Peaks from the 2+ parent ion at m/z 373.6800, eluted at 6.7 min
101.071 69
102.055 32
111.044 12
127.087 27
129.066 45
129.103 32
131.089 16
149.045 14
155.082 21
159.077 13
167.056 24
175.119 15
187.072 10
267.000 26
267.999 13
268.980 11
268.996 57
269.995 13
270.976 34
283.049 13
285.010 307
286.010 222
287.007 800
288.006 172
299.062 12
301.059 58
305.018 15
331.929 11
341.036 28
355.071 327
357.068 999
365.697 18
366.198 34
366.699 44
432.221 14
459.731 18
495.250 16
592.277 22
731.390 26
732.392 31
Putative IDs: unassigned
Observed mass: 745.345 Da

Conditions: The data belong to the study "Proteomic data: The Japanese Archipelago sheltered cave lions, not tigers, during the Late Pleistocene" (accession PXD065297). The digest was prepared with trypsin. Data were collected with HCD fragmentation on Orbitrap Exploris 480.